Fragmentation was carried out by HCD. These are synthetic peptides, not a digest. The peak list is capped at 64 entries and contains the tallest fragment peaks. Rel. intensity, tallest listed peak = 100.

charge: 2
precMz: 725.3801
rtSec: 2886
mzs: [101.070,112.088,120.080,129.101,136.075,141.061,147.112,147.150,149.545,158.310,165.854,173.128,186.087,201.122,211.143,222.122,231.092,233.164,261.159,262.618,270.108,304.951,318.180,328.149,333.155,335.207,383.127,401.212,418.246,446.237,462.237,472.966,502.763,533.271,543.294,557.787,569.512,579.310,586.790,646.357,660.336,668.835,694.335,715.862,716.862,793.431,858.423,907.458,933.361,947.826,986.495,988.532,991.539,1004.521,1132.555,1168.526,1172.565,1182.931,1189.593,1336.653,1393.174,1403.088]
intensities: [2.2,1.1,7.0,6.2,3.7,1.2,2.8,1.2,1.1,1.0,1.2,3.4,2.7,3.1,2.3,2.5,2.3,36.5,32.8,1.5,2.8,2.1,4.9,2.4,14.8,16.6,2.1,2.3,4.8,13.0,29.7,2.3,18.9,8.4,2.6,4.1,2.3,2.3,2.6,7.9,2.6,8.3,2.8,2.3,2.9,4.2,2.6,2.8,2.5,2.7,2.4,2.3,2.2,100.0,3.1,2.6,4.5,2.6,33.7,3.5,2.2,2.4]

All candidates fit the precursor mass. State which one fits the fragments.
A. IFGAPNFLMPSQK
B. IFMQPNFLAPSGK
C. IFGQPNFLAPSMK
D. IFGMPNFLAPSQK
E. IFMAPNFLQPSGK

C.

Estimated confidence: secure
Assignments: immonium Q = 101.070, immonium F = 120.080, y1-H2O = 129.101, y1 = 147.112, int. GQ = 186.087, a2 = 233.164, b2 = 261.159, b3 = 318.180, int. FGQ = 333.155, a4 = 418.246, b4 = 446.237, y4 = 462.237, y9 2+ = 502.763, y5 = 533.271, b5 = 543.294, y10-H2O 2+ = 557.787, y11-NH3 2+ = 586.790, y6 = 646.357, y12 2+ = 668.835, precursor-NH3 2+ = 716.862, y7 = 793.431, y8 = 907.458, y9-H2O = 986.495, b9 = 988.532, y9 = 1004.521, y11-NH3 = 1172.565, y11 = 1189.593, y12 = 1336.653